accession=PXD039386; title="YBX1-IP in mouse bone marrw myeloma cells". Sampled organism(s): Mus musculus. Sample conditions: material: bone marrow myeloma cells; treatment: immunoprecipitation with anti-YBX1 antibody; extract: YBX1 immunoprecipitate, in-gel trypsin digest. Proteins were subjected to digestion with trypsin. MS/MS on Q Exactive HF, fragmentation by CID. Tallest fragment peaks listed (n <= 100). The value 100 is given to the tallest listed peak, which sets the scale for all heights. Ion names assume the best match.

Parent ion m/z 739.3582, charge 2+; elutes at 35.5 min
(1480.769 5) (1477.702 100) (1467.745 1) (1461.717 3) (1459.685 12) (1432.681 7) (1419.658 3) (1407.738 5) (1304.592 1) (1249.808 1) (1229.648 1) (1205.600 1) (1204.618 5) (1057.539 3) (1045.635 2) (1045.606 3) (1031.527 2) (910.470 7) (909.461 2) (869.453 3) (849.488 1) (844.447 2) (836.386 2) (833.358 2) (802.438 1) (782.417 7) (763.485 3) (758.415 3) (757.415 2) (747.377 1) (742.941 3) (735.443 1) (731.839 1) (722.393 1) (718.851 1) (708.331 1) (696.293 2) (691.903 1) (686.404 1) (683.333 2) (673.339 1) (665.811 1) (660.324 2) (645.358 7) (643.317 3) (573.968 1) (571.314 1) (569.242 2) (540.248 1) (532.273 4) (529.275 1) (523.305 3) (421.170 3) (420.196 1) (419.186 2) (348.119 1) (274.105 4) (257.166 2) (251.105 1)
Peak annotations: 1477.702 (precursor) | 645.358 (y5) | 782.417 (y6) | 910.470 (y7) | 1204.618 (y9) | 532.273 (y4) | 274.105 (b2) | 421.170 (b3) | 1057.539 (y8) | 419.186 (y3) | 833.358 (b6) | 660.324 (y10(2+)) | 696.293 (b5) | 529.275 (y8(2+))
Peptide call: (cam)-TDFFQHLLEDR 0.80
Neutral mass: 1476.702 Da